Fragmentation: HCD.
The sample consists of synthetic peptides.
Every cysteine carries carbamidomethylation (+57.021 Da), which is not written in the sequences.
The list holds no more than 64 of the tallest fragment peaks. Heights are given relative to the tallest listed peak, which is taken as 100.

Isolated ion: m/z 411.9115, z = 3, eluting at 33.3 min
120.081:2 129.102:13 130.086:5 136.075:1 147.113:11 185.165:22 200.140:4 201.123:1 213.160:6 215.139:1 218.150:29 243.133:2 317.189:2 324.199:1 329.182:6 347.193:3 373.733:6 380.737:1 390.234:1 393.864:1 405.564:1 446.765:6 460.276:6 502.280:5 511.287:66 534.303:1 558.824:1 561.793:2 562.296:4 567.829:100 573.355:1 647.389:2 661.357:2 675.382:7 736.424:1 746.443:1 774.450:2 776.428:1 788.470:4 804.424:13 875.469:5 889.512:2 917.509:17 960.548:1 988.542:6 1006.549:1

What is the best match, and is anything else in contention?
VLERYLLEAK
Confidence: 99%
Competing matches: nothing close

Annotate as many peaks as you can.
y1-H2O: 129.102
y1-NH3: 130.086
Imm-Y: 136.075
y1: 147.113
a2: 185.165
y2-H2O: 200.140
y2-NH3: 201.123
b2: 213.160
int. LE-CO: 215.139
y2: 218.150
int. LE: 243.133
y3-H2O: 329.182
y3: 347.193
y7^2+: 446.765
y4: 460.276
y8-H2O^2+: 502.280
y8^2+: 511.287
y9-H2O^2+: 558.824
int. LERY: 562.296
y9^2+: 567.829
y5: 573.355
y6: 736.424
b6: 774.450

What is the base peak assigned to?
It is y9^2+ at m/z 567.829: the last 9 residues (LERYLLEAK), charge 2+.

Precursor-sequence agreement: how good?
The expected m/z is 411.9116, making the error -0.2 ppm.